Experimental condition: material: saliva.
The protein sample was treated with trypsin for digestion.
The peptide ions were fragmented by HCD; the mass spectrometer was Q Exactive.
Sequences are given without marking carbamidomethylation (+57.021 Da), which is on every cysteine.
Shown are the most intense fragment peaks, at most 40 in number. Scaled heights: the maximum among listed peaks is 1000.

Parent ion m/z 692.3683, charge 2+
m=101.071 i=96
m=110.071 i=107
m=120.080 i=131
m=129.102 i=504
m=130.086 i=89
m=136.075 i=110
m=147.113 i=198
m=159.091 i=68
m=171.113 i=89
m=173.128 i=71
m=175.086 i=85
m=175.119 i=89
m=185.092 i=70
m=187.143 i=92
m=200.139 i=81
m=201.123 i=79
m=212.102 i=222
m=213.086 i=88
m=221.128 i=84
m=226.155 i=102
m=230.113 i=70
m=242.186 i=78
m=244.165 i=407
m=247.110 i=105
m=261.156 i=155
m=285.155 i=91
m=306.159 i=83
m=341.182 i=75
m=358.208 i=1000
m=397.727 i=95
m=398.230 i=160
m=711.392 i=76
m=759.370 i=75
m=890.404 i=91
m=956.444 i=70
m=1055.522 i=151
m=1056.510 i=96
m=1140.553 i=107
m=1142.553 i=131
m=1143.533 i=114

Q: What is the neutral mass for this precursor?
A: M = (m/z − 1.00728) × 2 = 1382.722 Da.

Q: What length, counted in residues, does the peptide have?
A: Length: 13 residues.

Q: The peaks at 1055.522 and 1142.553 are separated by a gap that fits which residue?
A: Gap 87.031: serine (S), residue mass 87.032.

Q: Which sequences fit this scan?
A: KLSPSCPDALAPK
Confidence: 99%

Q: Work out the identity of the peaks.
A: y1 +K 147.113 | y2 +P 244.165 | y7 711.392 | y10 +PSC 1055.522 | y11 +S 1142.553 | b2 +KL 242.186 | b9 956.444 | b11 +LA 1140.553 | y1-H2O 129.102 | y1-NH3 130.086 | y2-H2O 226.155